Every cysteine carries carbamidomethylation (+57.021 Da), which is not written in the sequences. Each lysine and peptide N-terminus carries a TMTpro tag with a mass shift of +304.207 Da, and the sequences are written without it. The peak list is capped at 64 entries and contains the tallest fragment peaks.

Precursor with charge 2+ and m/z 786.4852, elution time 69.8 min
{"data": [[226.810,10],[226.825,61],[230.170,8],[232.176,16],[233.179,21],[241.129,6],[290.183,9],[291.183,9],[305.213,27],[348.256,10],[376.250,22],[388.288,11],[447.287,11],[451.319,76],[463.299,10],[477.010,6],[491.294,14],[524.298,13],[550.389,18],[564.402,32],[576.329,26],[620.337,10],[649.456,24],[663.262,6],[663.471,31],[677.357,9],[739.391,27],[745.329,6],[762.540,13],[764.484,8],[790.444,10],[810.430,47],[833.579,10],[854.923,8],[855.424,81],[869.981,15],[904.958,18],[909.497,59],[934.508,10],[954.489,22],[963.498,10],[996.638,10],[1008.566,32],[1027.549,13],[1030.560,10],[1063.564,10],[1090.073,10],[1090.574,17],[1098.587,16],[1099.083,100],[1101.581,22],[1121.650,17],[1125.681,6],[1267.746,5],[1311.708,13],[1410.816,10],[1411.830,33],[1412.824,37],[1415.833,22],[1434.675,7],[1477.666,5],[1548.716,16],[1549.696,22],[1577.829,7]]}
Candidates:
1. AAEYAVVLK | 99%
Chemical formula: C61[13C]14H124N12[15N]4O19 | Monoisotopic mass: 1570.9580 Da | Bond coverage: 8 of 8 | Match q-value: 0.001 | Observed mass: 1570.956 Da | Termini: one end was not made by the enzyme | Order not fixed by the main ion series: none
Annotation: 305.21 = tag ion, 348.26 = a1, 376.25 = b1, 447.29 = b2, 451.32 = y1, 564.40 = y2, 576.33 = b3, 663.47 = y3, 739.39 = b4, 762.54 = y4, 810.43 = b5, 833.58 = y5, 909.50 = b6, 996.64 = y6, 1008.57 = b7, 1121.65 = b8, 1125.68 = y7

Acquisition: The digesting enzyme was trypsin. Acquired on Orbitrap Fusion Lumos.